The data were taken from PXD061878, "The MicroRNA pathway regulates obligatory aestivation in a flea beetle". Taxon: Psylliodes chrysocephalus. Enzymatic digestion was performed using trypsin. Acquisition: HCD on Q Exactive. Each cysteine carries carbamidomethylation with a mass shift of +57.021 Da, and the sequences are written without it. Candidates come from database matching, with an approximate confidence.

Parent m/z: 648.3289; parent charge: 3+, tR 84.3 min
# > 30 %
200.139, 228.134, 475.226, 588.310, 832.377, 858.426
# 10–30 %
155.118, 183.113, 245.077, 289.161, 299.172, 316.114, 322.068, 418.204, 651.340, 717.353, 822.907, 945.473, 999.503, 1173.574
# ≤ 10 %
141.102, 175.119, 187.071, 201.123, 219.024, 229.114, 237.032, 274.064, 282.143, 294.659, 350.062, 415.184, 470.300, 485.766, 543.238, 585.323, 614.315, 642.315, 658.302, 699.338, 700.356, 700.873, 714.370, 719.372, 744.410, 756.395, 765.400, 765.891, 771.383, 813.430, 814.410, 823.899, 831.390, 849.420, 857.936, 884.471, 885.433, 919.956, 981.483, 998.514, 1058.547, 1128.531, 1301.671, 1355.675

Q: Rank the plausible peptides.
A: NLADEVKDLLDQ[+0.9840]IGEGGR
How sure: 99%
Other candidates: none close

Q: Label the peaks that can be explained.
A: 175.119 -> y1+ | 187.071 -> int. AD | 200.139 -> a2+ | 228.134 -> b2+ | 229.114 -> y5-H2O++ | 245.077 -> int. DE | 282.143 -> b3-NH3+ | 289.161 -> y3+ | 294.659 -> y6++ | 299.172 -> b3+ | 316.114 -> int. ADE | 415.184 -> int. ADEV | 418.204 -> y4+ | 470.300 -> int. KDLL | 475.226 -> y5+ | 543.238 -> b5+ | 588.310 -> y6+ | 614.315 -> a6+ | 642.315 -> b6+ | 651.340 -> y12++ | 699.338 -> y7-H2O+ | 700.873 -> y13++ | 717.353 -> y7+ | 756.395 -> y14-H2O++ | 765.400 -> y14++ | 822.907 -> y15++ | 832.377 -> y8+ | 849.420 -> y16-H2O++ | 858.426 -> y16++ | 885.433 -> b8+ | 945.473 -> y9+ | 981.483 -> b9-NH3+ | 998.514 -> b9+ | 1058.547 -> y10+ | 1173.574 -> y11+ | 1301.671 -> y12+ | 1355.675 -> b12+

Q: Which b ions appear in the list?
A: b2, b3, b5, b6, b8, b9 and b12.

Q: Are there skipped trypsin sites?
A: The count is 1, after K7.

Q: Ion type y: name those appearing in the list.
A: y1, y3, y4, y5, y6, y7, y8, y9, y10, y11, y12, y13, y14, y15 and y16.

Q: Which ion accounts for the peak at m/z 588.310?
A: For m/z 588.310, the assignment is y6+: the last 6 residues (IGEGGR), charge 1+.